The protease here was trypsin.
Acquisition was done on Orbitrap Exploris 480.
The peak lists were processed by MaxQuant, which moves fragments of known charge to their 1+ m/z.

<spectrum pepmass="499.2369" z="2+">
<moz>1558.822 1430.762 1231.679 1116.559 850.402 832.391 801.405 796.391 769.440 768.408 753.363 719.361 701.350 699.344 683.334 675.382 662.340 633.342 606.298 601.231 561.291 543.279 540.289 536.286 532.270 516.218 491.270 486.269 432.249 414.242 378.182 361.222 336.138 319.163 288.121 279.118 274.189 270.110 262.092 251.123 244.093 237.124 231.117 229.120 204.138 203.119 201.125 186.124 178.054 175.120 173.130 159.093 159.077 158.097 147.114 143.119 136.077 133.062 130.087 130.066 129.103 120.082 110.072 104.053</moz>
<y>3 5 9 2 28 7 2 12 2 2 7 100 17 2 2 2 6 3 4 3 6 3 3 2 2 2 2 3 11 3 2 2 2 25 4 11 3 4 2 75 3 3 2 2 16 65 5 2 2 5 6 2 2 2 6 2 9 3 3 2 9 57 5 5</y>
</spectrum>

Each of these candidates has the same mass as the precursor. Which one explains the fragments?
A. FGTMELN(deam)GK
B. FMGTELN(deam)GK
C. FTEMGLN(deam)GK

(B)
Match counts for b and y ions: 6 for A, 10 for B and 5 for C.

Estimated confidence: 0.99
Fragment annotation: {"y1": 147.114, "y2": 204.138, "y3": 319.163, "y4": 432.249, "y5": 561.291, "y6": 662.340, "y7": 719.361, "y8": 850.402, "b2": 279.118, "b3": 336.138, "y1-H2O": 129.103, "y1-NH3": 130.087, "y2-H2O": 186.124, "y5-H2O": 543.279, "y7-H2O": 701.350, "y8-H2O": 832.391, "a2": 251.123, "int. GT": 159.077, "int. LN(deam)-CO": 201.125, "int. LN(deam)": 229.120, "int. GTE-H2O": 270.110, "int. GTE": 288.121, "imm(M)": 104.053, "imm(F)": 120.082}